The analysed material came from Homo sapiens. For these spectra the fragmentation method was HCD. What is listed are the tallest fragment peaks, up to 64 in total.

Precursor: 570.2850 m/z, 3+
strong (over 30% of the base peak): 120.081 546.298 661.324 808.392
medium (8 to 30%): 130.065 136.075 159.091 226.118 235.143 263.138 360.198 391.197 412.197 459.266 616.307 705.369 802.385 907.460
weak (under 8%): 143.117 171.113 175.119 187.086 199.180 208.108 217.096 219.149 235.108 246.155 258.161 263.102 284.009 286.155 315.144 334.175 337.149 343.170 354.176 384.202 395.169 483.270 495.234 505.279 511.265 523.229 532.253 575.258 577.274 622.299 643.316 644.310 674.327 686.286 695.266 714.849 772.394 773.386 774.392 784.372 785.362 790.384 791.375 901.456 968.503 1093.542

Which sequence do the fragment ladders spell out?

Precursor (3+) at m/z 570.2850: neutral mass 1707.833 Da.

Here is the y series, read from the C-terminus and starting from water plus a proton (19.018):
y1 175.119: +156.101 = R
y2 246.155: +71.036 = A
y3 360.198: +114.043 = N
y4 459.266: +99.068 = V
y5 546.298: +87.032 = S
y6 661.324: +115.026 = D
y7 808.392: +147.068 = F
y8 907.460: +99.068 = V
y9 1093.542: +186.082 = W
From: last y ion; to: whole peptide (MH+); difference: 615.30 = a gap that this step does not resolve

b ladder (N-terminus first), start = proton (1.007):
b2 263.138: +262.131 = a gap consistent with V + Y
b3 391.197: +128.059 = Q
b5 616.307: +225.110 = a gap consistent with P + Q
b6 802.385: +186.078 = W
b7 901.456: +99.071 = V

That gives [gap 262.131]Q[gap 225.110]WVFDSVNAR; these steps do not settle the rest.

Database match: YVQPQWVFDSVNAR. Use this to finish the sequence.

YV weighs 262.132, for the gap of 262.131.
PQ weighs 225.111, for the gap of 225.110.
Whole peptide: calculated 1707.837 Da, measured 1707.833.

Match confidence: very high, 99%
What each peak is: 120.081 -> Imm-F | 136.075 -> Imm-Y | 159.091 -> Imm-W | 175.119 -> y1 | 226.118 -> internal QP | 235.108 -> internal FD-28 | 235.143 -> a2 | 246.155 -> y2 | 258.161 -> internal WV-28 | 263.102 -> internal FD | 263.138 -> b2 | 286.155 -> internal WV | 315.144 -> internal QW | 343.170 -> y3-17 | 354.176 -> internal QPQ | 360.198 -> y3 | 391.197 -> b3 | 412.197 -> internal PQW | 459.266 -> y4 | 511.265 -> internal PQWV | 546.298 -> y5 | 616.307 -> b5 | 643.316 -> y6-18 | 661.324 -> y6 | 714.849 -> y12-18^2 | 773.386 -> y13^2 | 774.392 -> a6 | 784.372 -> b6-18 | 785.362 -> b6-17 | 790.384 -> y7-18 | 802.385 -> b6 | 808.392 -> y7 | 901.456 -> b7 | 907.460 -> y8 | 1093.542 -> y9